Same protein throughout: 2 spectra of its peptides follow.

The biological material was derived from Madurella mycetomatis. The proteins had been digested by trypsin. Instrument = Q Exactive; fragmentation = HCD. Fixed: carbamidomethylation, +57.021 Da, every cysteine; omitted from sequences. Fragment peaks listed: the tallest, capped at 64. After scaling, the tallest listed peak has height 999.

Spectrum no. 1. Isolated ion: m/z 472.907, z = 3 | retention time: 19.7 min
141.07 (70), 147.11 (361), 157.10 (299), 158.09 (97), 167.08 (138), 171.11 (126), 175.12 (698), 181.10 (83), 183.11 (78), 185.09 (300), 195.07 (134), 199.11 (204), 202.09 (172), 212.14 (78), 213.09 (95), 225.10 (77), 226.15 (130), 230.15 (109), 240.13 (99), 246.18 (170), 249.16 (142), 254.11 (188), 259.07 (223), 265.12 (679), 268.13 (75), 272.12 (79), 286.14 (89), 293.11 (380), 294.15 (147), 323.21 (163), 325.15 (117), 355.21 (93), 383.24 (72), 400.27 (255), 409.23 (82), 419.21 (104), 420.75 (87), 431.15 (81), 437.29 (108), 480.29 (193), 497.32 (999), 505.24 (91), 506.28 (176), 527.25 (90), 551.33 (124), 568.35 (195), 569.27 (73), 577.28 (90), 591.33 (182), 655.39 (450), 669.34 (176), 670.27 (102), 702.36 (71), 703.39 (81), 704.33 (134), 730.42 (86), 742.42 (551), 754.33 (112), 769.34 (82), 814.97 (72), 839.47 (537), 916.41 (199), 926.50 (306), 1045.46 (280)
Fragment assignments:
- 175.12: y1
- 400.27: y3
- 497.32: y4
- 249.16: y4²⁺
- 568.35: y5
- 655.39: y6
- 742.42: y7
- 839.47: y8
- 926.50: y9
- 293.11: b2
- 158.09: y1-NH3
- 383.24: y3-NH3
- 480.29: y4-NH3
- 551.33: y5-NH3
- 265.12: a2
- 157.10: internal-PS-CO
- 167.08: internal-PS-H2O
- 171.11: internal-TP-CO
- 181.10: internal-TP-H2O
- 185.09: internal-PS
- 199.11: internal-TP
- 226.15: internal-PK
- 254.11: internal-SPS-H2O
- 268.13: internal-TPS-H2O
- 272.12: internal-SPS
- 286.14: internal-TPS
- 323.21: internal-PPK
Putative peptide: YETPSPSSAPPKR (99%)

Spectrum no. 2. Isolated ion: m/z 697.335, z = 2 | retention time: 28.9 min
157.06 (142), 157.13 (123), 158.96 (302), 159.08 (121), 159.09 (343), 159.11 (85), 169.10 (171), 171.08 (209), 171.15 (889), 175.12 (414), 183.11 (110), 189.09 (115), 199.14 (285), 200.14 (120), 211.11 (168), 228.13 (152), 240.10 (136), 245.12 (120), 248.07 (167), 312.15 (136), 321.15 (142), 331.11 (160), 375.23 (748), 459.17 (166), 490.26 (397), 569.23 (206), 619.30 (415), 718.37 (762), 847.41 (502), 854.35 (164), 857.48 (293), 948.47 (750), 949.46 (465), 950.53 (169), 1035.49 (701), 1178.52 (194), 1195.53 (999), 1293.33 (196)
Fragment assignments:
- 175.12: y1
- 375.23: y3
- 490.26: y4
- 619.30: y5
- 718.37: y6
- 847.41: y7
- 1035.49: y9
- 1195.53: y10
- 199.14: b2
- 245.12: y2-NH3
- 171.15: a2
- 171.08: internal-ST-H2O
- 189.09: internal-ST
- 248.07: internal-CS
Putative peptide: VVCSTEVEDLSR (99%)

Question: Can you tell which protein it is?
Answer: Acetolactate synthase small subunit, mitochondrial (MMYC01_201401, A0A175WCH9).

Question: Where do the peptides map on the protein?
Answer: YETPSPSSAPPKR (75-87), VVCSTEVEDLSR (119-130).

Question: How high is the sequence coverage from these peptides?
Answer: Of 323 residues, they cover 25 (8%).